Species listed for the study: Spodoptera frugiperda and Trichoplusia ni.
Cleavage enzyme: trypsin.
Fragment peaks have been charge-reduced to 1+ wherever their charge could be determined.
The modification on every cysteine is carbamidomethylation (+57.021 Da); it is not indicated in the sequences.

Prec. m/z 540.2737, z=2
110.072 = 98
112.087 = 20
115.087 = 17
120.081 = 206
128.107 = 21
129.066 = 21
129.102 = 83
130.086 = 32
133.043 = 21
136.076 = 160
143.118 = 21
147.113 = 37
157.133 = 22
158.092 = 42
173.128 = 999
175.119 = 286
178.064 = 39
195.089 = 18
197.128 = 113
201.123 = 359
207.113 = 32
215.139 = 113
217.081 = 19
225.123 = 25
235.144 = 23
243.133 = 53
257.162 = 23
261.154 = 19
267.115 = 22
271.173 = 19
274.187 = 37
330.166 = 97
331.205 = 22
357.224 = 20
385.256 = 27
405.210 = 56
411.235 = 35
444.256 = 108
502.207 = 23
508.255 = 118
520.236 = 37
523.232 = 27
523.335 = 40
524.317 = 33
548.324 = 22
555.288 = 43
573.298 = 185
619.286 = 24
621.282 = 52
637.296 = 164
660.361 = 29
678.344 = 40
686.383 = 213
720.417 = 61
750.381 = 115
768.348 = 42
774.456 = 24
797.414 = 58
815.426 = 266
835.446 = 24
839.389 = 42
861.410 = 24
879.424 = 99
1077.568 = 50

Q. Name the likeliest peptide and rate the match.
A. {"SLEIESM[Oxidation]VR": 0.99}

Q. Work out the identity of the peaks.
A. a2 (173.13), b2 (201.12), y1 (175.12), y7-CH4SO (815.43), y6-CH4SO (686.38), y5-CH4SO (573.30), y5 (637.30), y4 (508.26), y6 (750.38), internal LE-CO (215.14), y4-CH4SO (444.26), y7 (879.42), b3 (330.17), internal LE (243.13), y1-NH3 (158.09), y2 (274.19), internal LE-H2O (225.12), y5-H2O (619.29), y7-H2O (861.41), y2-NH3 (257.16), y3-CH4SO (357.22), imm(R-NH3) (112.09), internal ES (217.08)

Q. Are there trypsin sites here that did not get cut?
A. There are none.

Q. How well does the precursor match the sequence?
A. That is an error of 0.0 ppm, since the calculated m/z is 540.2737.